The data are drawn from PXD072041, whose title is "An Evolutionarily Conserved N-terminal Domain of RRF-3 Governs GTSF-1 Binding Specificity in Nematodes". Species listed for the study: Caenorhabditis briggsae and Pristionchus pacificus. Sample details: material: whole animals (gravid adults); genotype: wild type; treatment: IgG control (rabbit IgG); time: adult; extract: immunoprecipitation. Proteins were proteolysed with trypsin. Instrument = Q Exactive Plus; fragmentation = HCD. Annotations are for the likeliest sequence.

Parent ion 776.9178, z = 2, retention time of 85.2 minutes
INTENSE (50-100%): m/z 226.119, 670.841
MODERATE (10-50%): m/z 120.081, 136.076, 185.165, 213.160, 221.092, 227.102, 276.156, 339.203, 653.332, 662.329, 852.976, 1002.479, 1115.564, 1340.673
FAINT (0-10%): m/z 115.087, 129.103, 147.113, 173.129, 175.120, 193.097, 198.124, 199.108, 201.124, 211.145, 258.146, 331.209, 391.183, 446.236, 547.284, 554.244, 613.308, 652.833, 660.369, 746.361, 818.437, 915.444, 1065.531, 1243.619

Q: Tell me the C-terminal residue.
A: It is lysine (K).

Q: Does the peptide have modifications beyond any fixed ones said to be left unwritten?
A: Nope.

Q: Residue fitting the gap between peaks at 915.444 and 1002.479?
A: Gap of 87.035 observed, consistent with residue mass 87.032 for serine (S).

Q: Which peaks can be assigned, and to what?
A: 147.113 y1 +K | 276.156 y2 +E | 391.183 y3 +D | 554.244 y4 +Y | 915.444 y7 +TFL | 1002.479 y8 +S | 1115.564 y9 +I | 1243.619 y10 +Q | 1340.673 y11 +P | 670.841 y11++ | 213.160 b2 +IV | 129.103 y1-H2O | 258.146 y2-H2O | 613.308 y10-H2O++ | 662.329 y11-NH3++ | 185.165 a2 | 173.129 IS-CO internal | 198.124 PQ-CO internal | 201.124 IS internal | 226.119 PQ internal | 339.203 PQI internal | 120.081 F immonium | 136.076 Y immonium

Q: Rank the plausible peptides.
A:
#1 IVPQISTFLYDEK - confident